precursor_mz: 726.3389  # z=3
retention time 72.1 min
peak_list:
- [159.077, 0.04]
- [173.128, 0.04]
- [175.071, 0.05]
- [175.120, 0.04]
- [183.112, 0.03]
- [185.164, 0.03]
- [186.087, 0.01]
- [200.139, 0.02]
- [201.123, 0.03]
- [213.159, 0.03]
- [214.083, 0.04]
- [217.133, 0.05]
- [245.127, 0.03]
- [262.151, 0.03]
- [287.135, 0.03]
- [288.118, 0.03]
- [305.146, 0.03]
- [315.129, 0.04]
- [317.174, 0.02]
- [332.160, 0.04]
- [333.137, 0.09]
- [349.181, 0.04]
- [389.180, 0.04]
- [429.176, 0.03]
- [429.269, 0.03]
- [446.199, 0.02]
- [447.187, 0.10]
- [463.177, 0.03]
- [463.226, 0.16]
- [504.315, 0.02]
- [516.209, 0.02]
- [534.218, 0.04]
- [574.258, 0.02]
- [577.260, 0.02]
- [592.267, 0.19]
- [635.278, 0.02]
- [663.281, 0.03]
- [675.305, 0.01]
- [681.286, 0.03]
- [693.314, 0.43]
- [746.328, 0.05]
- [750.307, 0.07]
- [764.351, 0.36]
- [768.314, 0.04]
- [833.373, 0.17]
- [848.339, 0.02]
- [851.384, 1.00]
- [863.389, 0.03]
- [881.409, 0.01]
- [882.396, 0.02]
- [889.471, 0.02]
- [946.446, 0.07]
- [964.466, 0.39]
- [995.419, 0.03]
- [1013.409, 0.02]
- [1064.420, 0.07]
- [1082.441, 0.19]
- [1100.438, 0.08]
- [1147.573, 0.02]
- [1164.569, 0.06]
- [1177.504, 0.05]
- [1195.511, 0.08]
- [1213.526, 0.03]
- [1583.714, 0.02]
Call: SSGTPFSDSFSIISATENSSR
ID confidence: very high, 99%
Modified residues: none; Formula: C91H141N25O37; Monoisotopic mass: 2175.9920 Da; Precursor mass error: +1.3 ppm; Explained intensity: 84%; From protein: E3 ubiquitin-protein ligase (SMACR_02955, A0A8S8ZUU7)
Annotation:
y1 175.12
y2 262.15
y3 349.18
y4 463.23
y5 592.27
y6 693.31
y7 764.35
y8 851.38
y9 964.47
y11 1164.57
b2 175.07
b4 333.14
b6 577.26
b10 1013.41
b11 1100.44
b12 1213.53
y2-17 245.13
y3-17 332.16
y4-17 446.20
y5-18 574.26
y6-18 675.31
y8-18 833.37
y9-18 946.45
y15-17 1583.71
b3-18 214.08
b4-18 315.13
b9-18 848.34
b10-18 995.42
b11-18 1082.44
b12-18 1195.51
a4 305.15
int. GT 159.08
int. SI-28 173.13
int. SI-18 183.11
int. SI 201.12
int. PFSD 447.19
int. PFSDS 534.22
int. PFSDSF 681.29

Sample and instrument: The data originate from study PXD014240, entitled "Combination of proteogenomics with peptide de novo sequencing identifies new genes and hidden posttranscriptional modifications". Species sampled: Sordaria macrospora. Sample details: strain: R19027 (wild type); genotype: wild type; genome: PRJNA391581; material: mycelium; time: 7 days; medium: BMM liquid medium; method: trypsin digestion, pH 8. The proteins underwent trypsin digestion.